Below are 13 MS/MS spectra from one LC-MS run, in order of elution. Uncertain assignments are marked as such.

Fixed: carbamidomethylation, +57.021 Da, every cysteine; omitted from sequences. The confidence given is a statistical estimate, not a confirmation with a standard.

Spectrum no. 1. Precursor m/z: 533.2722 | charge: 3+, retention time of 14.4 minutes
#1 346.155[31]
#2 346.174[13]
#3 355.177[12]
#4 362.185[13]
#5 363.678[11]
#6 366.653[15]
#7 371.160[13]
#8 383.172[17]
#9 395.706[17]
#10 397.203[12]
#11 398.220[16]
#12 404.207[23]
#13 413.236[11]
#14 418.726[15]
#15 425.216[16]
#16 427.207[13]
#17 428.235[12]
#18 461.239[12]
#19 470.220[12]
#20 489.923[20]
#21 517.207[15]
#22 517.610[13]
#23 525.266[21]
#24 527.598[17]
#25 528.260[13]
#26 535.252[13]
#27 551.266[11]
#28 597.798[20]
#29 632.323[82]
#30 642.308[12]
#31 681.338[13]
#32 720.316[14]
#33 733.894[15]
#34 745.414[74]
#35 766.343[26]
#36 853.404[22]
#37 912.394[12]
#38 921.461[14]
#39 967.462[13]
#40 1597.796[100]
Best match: MHKQEAQIVEEAGK, good, 90%
What each peak is: 632.323 = y6 | 745.414 = y7 | 404.207 = y4 | 853.404 = b7 | 525.266 = b4 | 597.798 = b10²⁺ | 527.598 = precursor-NH3³⁺ | 733.894 = y13²⁺ | 427.207 = b7²⁺ | 397.203 = b3 | 428.235 = y8-H2O²⁺

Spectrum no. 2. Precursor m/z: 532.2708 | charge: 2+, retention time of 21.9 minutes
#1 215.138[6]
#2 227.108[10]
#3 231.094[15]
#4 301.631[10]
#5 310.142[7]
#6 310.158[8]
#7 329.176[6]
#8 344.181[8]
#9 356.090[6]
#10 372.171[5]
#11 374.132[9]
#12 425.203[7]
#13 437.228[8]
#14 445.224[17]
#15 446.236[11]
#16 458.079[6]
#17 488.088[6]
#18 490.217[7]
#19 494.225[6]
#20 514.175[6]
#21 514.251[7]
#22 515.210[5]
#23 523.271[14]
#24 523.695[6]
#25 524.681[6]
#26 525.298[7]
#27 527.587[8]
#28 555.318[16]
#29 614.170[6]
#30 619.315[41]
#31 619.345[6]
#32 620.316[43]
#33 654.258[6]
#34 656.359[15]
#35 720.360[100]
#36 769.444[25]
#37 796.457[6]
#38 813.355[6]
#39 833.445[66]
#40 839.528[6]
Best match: TEITPEM(+15.99)VK, good, 90%
What each peak is: 720.360 = y6 | 833.445 = y7 | 619.315 = y5 | 769.444 = y7-CH4SO | 445.224 = b4 | 231.094 = b2 | 656.359 = y6-CH4SO | 523.271 = precursor-H2O²⁺ | 344.181 = b3 | 310.158 = y5²⁺ | 215.138 = internal IT

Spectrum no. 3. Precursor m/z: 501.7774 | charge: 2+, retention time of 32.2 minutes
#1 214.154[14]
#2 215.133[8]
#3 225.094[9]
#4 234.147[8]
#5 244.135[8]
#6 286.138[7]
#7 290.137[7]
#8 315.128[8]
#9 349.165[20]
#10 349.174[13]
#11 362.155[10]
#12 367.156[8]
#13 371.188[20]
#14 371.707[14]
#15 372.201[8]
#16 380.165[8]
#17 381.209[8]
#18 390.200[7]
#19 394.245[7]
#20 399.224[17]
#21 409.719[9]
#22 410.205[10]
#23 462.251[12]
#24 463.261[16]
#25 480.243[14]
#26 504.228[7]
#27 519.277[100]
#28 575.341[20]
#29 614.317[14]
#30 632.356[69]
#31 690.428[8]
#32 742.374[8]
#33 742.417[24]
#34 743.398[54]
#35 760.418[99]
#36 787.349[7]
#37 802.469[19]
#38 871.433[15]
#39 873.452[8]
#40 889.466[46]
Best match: LEQLGIDSK, firm, 99%
What each peak is: 519.277 = y5 | 760.418 = y7 | 632.356 = y6 | 743.398 = y7-NH3 | 889.466 = y8 | 742.417 = y7-H2O | 371.188 = b3 | 399.224 = internal LGID | 371.707 = y7-H2O²⁺ | 349.174 = y3 | 462.251 = y4 | 372.201 = y7-NH3²⁺ | 234.147 = y2 | 286.138 = internal GID

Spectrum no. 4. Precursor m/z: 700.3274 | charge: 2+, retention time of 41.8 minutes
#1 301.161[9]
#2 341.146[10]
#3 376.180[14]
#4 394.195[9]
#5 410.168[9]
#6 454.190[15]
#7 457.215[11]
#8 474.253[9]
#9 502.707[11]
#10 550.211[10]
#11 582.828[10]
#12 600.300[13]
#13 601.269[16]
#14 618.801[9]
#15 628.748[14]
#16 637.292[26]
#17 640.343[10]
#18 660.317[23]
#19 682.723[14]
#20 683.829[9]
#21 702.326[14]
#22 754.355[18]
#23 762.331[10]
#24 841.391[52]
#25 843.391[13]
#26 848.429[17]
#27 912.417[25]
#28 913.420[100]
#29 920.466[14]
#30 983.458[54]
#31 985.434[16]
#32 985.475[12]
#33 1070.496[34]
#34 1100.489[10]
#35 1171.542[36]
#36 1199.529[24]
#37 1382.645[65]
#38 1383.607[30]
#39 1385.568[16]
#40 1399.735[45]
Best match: VTVDANYNFNDK, good, 90%
What each peak is: 637.292 = y5 | 1199.529 = y10 | 985.434 = y8 | 376.180 = y3 | 600.300 = b6

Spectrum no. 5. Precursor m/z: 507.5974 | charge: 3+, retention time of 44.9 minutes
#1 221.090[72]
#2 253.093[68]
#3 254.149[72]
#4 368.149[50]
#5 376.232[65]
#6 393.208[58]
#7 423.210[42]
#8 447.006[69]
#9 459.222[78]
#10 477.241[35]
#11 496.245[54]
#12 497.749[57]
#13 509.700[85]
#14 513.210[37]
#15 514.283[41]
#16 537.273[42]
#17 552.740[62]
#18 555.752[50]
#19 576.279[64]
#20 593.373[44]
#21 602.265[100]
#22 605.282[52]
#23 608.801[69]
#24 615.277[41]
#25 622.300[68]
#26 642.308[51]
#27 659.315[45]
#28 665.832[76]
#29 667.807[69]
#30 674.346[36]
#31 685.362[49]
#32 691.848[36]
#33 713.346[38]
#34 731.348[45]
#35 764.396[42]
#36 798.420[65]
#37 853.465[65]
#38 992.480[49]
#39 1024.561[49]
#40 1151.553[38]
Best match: GVLTTGYVAYPDHK, tentative, 60%
What each peak is: 496.245 = y4 | 992.480 = y8 | 659.315 = y5 | 674.346 = b7-H2O

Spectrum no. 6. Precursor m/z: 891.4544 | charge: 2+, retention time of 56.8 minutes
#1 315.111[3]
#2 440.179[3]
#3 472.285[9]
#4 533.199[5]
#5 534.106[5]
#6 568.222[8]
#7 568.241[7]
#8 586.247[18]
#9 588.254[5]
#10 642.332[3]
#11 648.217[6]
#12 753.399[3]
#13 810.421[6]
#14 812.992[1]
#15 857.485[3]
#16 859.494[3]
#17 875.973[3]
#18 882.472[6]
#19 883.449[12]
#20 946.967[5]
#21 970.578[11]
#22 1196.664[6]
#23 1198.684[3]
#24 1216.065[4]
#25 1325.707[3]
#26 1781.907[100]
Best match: LNDNEYAEIIAIFEK, tentative, 60%
What each peak is: 586.247 = b5 | 568.241 = b5-H2O | 1196.664 = y10 | 1325.707 = y11 | 440.179 = b4-NH3

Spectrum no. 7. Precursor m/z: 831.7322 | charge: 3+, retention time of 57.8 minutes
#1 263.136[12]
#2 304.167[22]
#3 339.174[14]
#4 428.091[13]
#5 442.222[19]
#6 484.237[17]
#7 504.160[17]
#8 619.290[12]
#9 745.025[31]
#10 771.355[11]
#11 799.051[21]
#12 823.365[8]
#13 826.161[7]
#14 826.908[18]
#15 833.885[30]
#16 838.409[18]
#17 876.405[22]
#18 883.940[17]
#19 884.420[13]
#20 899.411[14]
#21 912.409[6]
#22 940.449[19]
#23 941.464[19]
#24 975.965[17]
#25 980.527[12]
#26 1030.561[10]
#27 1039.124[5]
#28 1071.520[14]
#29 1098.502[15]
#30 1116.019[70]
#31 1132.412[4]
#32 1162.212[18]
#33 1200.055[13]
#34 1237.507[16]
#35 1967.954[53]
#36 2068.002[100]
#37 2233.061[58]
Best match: VYYTSLNGFDTHDNQLAIHER, good, 90%
What each peak is: 2068.002 = y18 | 1116.019 = y19²⁺ | 304.167 = y2 | 940.449 = y16²⁺ | 826.908 = y14²⁺ | 263.136 = b2 | 980.527 = y8

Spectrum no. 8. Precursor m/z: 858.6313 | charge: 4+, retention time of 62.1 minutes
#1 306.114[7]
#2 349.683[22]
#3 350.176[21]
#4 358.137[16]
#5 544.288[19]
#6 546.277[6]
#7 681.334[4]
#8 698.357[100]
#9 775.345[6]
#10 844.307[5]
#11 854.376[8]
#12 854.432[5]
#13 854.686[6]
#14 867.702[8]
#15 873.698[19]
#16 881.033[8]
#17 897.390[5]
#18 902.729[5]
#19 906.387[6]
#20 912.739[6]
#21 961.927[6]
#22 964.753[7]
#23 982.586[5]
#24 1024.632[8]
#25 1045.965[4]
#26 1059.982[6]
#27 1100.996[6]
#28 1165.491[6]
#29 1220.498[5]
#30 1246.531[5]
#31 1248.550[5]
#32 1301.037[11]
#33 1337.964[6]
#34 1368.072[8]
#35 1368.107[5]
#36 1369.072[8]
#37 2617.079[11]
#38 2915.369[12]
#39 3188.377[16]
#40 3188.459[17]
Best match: ENGGCPFLDADKDGVLDKDDDCPTVPGPASNR, tentative, 60%
What each peak is: 698.357 = y7 | 349.683 = y7²⁺ | 544.288 = y5 | 3188.459 = y30 | 358.137 = b4 | 2617.079 = b24-H2O | 854.376 = precursor-NH3⁴⁺ | 681.334 = y7-NH3

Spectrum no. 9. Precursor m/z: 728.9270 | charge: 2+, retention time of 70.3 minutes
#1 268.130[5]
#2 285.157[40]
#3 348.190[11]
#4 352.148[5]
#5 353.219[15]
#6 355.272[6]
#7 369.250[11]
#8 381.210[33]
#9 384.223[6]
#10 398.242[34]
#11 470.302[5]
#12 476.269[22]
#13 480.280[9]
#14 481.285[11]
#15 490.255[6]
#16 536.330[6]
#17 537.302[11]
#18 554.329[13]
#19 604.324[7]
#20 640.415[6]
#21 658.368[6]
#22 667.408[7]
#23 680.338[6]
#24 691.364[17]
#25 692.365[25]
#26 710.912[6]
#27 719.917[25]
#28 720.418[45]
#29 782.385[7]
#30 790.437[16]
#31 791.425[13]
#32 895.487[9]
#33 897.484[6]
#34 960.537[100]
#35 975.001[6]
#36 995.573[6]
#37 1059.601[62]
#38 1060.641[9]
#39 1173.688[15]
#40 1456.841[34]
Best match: QGVIVGIVSQSLEK, tentative, 50%; alternatively QGVIVGIVSQSIEK, tentative, 50%
What each peak is (first sequence): 960.537 = y9 | 1059.601 = y10 | 720.418 = precursor-NH3²⁺ | 285.157 = b3 | 1456.841 = precursor | 398.242 = b4 | 381.210 = b4-NH3 | 719.917 = precursor-H2O²⁺ | 476.269 = y4 | 691.364 = y6 | 790.437 = y7 | 554.329 = b6 | 537.302 = b6-NH3 | 369.250 = internal GVIV | 480.280 = b5-NH3 | 604.324 = y5 | 667.408 = b7 | 268.130 = b3-NH3

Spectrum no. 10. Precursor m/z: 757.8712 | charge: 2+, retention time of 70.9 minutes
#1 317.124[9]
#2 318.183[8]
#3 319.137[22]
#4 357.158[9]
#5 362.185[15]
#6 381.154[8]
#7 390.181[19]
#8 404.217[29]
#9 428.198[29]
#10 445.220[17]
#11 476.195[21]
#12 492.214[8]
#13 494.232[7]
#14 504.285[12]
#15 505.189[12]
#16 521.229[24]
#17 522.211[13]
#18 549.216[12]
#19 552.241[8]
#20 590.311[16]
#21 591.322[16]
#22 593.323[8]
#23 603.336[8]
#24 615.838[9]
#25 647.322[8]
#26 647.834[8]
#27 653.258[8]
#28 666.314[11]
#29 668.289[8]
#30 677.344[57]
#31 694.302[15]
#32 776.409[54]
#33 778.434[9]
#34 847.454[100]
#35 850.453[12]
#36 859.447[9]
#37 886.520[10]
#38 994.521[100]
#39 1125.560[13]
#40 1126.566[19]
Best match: GFNAMFAVSSVDAAK, firm, 99%
What each peak is: 994.521 = y10 | 847.454 = y9 | 677.344 = y7 | 776.409 = y8 | 404.217 = y4 | 319.137 = b3 | 390.181 = b4 | 590.311 = y6 | 362.185 = a4 | 1125.560 = y11 | 647.322 = y13-NH3²⁺ | 318.183 = internal FAV | 668.289 = b6

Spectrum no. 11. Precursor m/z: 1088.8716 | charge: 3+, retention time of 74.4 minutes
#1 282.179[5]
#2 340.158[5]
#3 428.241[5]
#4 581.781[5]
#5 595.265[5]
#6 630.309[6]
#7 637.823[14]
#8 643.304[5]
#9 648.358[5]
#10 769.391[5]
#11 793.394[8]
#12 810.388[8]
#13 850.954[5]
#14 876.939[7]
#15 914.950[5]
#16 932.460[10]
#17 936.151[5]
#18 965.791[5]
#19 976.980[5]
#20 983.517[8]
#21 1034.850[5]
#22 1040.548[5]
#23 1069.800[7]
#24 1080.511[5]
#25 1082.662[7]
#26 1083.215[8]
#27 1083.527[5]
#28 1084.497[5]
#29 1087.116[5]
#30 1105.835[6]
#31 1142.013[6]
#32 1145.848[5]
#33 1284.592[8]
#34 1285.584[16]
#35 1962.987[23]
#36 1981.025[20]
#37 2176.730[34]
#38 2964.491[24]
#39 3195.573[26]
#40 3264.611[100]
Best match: VRGTYAQVGNDIYPFISVPTNYYPNGSGSK, tentative, 60%
What each peak is: 3264.611 = precursor | 1962.987 = b18-H2O | 1981.025 = b18 | 637.823 = b12²⁺ | 932.460 = b17-H2O²⁺ | 1083.215 = precursor-NH3³⁺ | 1284.592 = y12 | 648.358 = b6

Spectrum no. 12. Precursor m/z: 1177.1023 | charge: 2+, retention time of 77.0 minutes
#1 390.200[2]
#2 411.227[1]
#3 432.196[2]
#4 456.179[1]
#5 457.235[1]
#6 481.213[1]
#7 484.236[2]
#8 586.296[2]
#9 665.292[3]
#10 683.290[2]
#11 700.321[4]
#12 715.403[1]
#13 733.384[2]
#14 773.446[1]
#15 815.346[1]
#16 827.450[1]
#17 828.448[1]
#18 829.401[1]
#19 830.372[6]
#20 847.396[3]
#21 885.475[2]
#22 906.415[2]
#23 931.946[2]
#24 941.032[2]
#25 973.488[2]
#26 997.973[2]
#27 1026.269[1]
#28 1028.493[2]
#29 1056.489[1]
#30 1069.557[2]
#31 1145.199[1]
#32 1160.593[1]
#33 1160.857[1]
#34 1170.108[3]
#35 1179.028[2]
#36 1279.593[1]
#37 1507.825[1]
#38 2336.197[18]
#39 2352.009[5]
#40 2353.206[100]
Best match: QSEAGLNFPAGININTLTTTYK, tentative, 60%
What each peak is: 2353.206 = precursor | 830.372 = b8-NH3 | 700.321 = b7 | 847.396 = b8 | 683.290 = b7-NH3 | 1069.557 = y20²⁺ | 411.227 = y3 | 456.179 = b5-NH3 | 828.448 = y7 13C | 827.450 = y7

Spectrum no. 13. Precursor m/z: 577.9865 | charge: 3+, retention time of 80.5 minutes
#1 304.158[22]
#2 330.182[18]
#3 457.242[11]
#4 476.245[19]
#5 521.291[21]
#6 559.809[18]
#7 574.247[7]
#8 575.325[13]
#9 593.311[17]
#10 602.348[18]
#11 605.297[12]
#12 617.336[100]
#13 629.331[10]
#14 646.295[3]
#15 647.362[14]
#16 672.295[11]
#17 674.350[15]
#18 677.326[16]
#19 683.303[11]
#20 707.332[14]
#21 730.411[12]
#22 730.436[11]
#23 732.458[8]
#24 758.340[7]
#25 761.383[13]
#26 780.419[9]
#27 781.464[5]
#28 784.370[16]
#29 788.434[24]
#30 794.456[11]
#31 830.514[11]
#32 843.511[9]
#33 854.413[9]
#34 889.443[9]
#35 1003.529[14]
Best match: IGFGEVASQLLPPFTR, good, 90%
What each peak is: 617.336 = y5 | 521.291 = y9-NH3²⁺ | 674.350 = b7 | 761.383 = b8 | 889.443 = b9 | 843.511 = y7

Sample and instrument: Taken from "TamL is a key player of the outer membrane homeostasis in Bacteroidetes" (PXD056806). organism=Flavobacterium johnsoniae. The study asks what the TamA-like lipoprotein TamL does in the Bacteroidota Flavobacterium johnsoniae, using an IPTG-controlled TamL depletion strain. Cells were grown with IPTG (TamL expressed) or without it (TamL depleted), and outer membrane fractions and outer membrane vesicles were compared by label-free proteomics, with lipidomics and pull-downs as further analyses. The digestion used trypsin. The instrument in this experiment was timsTOF Pro.